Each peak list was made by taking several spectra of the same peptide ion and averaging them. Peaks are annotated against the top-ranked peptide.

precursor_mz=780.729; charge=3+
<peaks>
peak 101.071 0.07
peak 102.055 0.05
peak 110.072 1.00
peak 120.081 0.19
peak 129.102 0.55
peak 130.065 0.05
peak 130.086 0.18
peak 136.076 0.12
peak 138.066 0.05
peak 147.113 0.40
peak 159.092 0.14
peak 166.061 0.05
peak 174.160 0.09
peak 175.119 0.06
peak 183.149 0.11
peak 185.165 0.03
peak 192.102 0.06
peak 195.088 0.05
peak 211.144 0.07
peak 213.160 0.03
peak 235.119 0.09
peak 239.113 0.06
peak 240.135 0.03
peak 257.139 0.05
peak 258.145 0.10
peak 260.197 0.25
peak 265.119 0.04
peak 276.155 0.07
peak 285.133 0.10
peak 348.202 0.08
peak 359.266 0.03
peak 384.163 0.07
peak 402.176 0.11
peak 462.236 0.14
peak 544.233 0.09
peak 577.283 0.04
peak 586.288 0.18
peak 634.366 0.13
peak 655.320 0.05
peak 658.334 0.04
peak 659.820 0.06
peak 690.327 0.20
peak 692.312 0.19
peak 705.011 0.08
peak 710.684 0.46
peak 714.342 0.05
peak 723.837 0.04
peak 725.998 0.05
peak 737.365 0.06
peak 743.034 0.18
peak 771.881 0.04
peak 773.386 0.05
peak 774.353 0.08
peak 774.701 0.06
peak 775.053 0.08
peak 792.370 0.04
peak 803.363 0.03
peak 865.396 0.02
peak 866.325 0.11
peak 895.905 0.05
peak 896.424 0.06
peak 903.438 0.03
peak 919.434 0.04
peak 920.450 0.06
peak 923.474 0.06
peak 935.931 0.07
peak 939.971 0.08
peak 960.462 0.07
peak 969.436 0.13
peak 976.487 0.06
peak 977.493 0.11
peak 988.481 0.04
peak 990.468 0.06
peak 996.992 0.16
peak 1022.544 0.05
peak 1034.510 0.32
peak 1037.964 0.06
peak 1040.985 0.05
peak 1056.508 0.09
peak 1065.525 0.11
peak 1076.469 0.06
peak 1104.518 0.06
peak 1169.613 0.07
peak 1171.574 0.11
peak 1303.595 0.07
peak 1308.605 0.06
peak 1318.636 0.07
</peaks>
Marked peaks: 101.071 (immonium Q) | 102.055 (immonium E) | 110.072 (immonium H) | 120.081 (immonium F) | 129.102 (y1-18) | 130.086 (y1-17) | 147.113 (y1) | 183.149 (a2) | 195.088 (int. HG) | 211.144 (b2) | 235.119 (int. PH) | 257.139 (int. FH-28) | 260.197 (y2) | 285.133 (int. FH) | 348.202 (b3) | 462.236 (int. SLNF) | 577.283 (y12-18(2+)) | 586.288 (y12(2+)) | 659.820 (y13(2+)) | 710.684 (y20(3+)) | 743.034 (y21(3+)) | 775.053 (precursor-17(3+)) | 903.438 (y9-17) | 923.474 (b8) | 939.971 (y18(2+)) | 960.462 (y10-17) | 977.493 (y10) | 988.481 (y19-17(2+)) | 996.992 (y19(2+)) | 1022.544 (b9) | 1034.510 (y11) | 1040.985 (b20(2+)) | 1056.508 (y20-18(2+)) | 1065.525 (y20(2+)) | 1169.613 (b10) | 1171.574 (y12) | 1318.636 (y13)
Interpretation: LPHNSLNFVFHGGSGSTAQEIK
Probability correct: 99%
Mods: none; Cleavages seen: 11 of 21; Stretches of unproven order: S5-F8, G13-E20

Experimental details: organism=Escherichia coli. The method of fragmentation was HCD.